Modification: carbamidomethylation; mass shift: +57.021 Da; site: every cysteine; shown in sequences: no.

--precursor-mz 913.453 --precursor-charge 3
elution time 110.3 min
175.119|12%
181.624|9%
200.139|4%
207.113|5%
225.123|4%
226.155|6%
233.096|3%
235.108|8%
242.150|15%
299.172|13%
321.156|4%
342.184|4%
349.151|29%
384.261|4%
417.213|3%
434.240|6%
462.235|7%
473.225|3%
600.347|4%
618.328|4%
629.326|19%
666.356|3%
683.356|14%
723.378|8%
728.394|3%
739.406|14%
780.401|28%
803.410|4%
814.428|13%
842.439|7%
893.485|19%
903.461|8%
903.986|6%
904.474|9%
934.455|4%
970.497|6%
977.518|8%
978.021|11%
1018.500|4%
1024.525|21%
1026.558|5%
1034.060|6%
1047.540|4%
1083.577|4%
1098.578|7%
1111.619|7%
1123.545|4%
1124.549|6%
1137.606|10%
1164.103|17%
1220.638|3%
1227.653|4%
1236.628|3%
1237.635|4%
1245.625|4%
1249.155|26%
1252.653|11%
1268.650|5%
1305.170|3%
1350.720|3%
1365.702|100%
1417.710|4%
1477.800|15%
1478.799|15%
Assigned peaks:
175.119  y1 +R
629.326  y5
728.394  y6 +V
842.439  y7 +N
970.497  y8 +Q
1083.577  y9 +I
666.356  y11²⁺ +TF
903.461  b7
Ranked matches:
#1 (fo)-EKPYFPIPEDYTFIQNVPLEDR (40%)
#2 anything else (60%)

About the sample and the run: The sample originates from Cricetulus griseus. The sample: strain: CHO-K1GS (non-antibody producing); material: cell pellet; medium: CD FortiCHO with 4 mM L-glutamine; treatment: cycloheximide before harvest; dose: 100 µg/ml for 5 min; time: 96 h (exponential phase). The proteins had been digested by trypsin. Peptides were fragmented with HCD and the spectra were recorded on Orbitrap Eclipse.